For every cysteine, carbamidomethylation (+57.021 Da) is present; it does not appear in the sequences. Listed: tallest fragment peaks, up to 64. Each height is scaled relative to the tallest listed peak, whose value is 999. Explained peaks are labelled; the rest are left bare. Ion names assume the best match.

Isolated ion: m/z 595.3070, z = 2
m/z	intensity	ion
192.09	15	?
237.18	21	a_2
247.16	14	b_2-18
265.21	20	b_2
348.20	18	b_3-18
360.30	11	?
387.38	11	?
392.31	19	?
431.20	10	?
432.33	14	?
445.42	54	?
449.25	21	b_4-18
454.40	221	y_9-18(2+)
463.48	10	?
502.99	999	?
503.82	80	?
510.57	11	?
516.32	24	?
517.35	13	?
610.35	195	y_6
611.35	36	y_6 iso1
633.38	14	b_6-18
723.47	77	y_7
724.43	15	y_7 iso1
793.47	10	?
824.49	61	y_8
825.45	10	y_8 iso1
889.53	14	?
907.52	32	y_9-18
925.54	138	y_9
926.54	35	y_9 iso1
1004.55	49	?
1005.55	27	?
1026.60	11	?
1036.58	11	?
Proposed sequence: YTTTIAFTGSK (confident)
Modified residues: none; Calculated mass: 1188.6027 Da; Precursor error: -2.7 ppm; Share of listed intensity explained: 40%; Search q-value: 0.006; Source protein: L-glutamate gamma-semialdehyde dehydrogenase (B9G79_12515, A0A1Z3NA48); Position in protein: 708-718; Taxon: Bdellovibrio bacteriovorus; Residues whose order the peaks leave open: Y1-T2, A6-K11

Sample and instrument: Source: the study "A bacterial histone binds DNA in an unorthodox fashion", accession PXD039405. Sample conditions: organism: Bdellovibrio bacteriovorus; material: cells; extract: sucrose gradient top fraction (soluble cytosolic proteins); method: LTQ Orbitrap Velos, CID, 120 min stepped gradient. The protease here was trypsin. For these spectra the fragmentation method was CID. The fragment scans are low resolution (about ±0.5 m/z).